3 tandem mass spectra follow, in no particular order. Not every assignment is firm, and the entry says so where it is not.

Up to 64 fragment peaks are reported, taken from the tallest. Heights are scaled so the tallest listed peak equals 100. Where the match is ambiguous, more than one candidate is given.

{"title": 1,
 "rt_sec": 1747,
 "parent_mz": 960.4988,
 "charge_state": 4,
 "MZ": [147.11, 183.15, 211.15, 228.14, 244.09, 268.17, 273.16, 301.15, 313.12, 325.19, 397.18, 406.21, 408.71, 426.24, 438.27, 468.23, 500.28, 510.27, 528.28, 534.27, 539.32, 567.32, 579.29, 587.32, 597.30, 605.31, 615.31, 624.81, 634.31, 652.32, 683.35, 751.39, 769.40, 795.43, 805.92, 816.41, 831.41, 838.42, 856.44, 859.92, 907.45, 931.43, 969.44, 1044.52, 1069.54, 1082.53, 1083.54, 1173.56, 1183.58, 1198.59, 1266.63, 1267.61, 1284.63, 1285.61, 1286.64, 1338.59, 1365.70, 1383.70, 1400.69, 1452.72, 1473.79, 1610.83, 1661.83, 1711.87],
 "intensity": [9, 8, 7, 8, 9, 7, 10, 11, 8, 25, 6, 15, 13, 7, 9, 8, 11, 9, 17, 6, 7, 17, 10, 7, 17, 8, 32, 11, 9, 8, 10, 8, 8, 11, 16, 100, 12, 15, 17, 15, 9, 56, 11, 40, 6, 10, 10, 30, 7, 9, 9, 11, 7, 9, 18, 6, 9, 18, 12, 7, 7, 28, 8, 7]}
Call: SGGVGGLSPPC[+57.0215]ITTVSVNESLLTPLNLEIDPNAQC[+57.0215]VK selected as M+2 - 95%
Fragment annotation: 147.11 [y(1)], 183.15 [internal-PL-CO], 211.15 [internal-PL], 228.14 [internal-LN], 244.09 [internal-NE], 273.16 [a(4)], 301.15 [b(4)], 325.19 [internal-PLN], 397.18 [b(6)-H2O], 406.21 [y(3)], 408.71 [y(7)^2], 426.24 [internal-TPLN], 438.27 [internal-PLNL], 468.23 [internal-PPC[+57.0215]I], 500.28 [a(7)], 510.27 [b(7)-H2O], 528.28 [b(7)], 534.27 [y(4)], 567.32 [internal-PLNLE], 587.32 [a(8)], 597.30 [b(8)-H2O], 605.31 [y(5)], 615.31 [b(8)], 805.92 [y(14)^2], 816.41 [y(7)], 856.44 [y(15)^2], 931.43 [y(8)], 969.44 [b(11)], 1044.52 [y(9)], 1082.53 [b(12)], 1083.54 [b(12) isotope], 1173.56 [y(10)], 1183.58 [b(13)], 1266.63 [b(14)-H2O], 1284.63 [b(14)], 1286.64 [y(11)], 1365.70 [b(15)-H2O], 1383.70 [b(15)], 1400.69 [y(12)], 1452.72 [b(16)-H2O], 1610.83 [y(14)], 1711.87 [y(15)]

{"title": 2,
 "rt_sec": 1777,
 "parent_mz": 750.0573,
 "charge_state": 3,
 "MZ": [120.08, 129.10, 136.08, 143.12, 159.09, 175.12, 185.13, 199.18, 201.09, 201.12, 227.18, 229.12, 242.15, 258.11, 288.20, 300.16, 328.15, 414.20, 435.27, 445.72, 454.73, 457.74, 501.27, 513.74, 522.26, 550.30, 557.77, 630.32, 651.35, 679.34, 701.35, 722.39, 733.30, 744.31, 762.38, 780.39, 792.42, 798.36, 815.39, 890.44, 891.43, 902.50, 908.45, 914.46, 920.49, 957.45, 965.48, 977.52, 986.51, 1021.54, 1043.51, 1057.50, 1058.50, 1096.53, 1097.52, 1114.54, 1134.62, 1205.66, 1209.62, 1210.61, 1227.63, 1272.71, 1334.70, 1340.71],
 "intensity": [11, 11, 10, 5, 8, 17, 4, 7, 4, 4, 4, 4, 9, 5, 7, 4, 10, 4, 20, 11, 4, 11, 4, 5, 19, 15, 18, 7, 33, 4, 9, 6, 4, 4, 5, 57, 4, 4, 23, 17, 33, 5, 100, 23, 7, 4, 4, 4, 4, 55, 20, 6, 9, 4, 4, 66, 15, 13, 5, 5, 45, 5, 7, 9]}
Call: KSD[+57.0215]LEANVEALIQETDFLR - 55%
Fragment annotation: 120.08 [imm F], 175.12 [y(1)], 185.13 [internal-AL], 199.18 [internal-LI-CO], 201.09 [internal-EA], 201.12 [internal-VE-CO], 227.18 [internal-LI], 229.12 [internal-VE], 242.15 [internal-IQ], 258.11 [internal-QE], 288.20 [y(2)], 300.16 [internal-VEA], 414.20 [internal-EANV], 435.27 [y(3)], 445.72 [y(7)-H2O^2], 454.73 [y(7)^2], 457.74 [b(8)^2], 501.27 [b(4)], 513.74 [b(9)-NH3^2], 522.26 [b(9)^2], 550.30 [y(4)], 557.77 [b(10)^2], 630.32 [b(5)], 651.35 [y(5)], 701.35 [b(6)], 762.38 [y(6)-H2O], 780.39 [y(6)], 798.36 [b(7)-NH3], 815.39 [b(7)], 890.44 [y(7)-H2O], 891.43 [y(7)-NH3], 908.45 [y(7)], 914.46 [b(8)], 1021.54 [y(8)], 1043.51 [b(9)], 1096.53 [b(10)-H2O], 1097.52 [b(10)-NH3], 1114.54 [b(10)], 1134.62 [y(9)], 1205.66 [y(10)], 1209.62 [b(11)-H2O], 1210.61 [b(11)-NH3], 1227.63 [b(11)], 1334.70 [y(11)], 1340.71 [b(12)]

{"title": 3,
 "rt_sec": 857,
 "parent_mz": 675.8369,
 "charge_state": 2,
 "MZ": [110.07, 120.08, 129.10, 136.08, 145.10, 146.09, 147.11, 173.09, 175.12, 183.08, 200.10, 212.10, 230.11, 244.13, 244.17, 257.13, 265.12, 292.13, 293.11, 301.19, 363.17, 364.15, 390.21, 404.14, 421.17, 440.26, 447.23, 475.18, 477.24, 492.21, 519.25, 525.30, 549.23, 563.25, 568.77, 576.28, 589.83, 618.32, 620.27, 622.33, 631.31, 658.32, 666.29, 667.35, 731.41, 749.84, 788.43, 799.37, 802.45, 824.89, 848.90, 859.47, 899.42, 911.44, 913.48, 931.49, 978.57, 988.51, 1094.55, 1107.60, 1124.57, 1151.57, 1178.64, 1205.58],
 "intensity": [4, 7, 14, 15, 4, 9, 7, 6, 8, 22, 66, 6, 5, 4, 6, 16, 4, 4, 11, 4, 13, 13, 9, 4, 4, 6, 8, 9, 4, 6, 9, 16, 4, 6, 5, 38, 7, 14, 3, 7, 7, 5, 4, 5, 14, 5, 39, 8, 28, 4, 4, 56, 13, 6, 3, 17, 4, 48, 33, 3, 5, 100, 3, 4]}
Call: AQYEALVE[+57.0215]TNR - 35% / AQYE[+57.0215]ALVETNR - 20%
The peaks do not settle the modification site.
Fragment annotation (top candidate): 136.08 [imm Y], 175.12 [y(1)], 183.08 [b(2)-NH3], 200.10 [b(2)], 265.12 [internal-YE-CO], 292.13 [internal-QY], 293.11 [internal-YE], 363.17 [b(3)], 364.15 [internal-YEA], 390.21 [y(3)], 421.17 [internal-QYE], 475.18 [b(4)-NH3], 477.24 [internal-YEAL], 492.21 [b(4)], 563.25 [b(5)], 576.28 [y(4)], 631.31 [y(10)-H2O^2], 658.32 [b(6)-H2O], 788.43 [y(6)], 859.47 [y(7)], 988.51 [y(8)], 1151.57 [y(9)]

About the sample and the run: Cleaved with trypsin. Instrument = Orbitrap Fusion Lumos; fragmentation = HCD.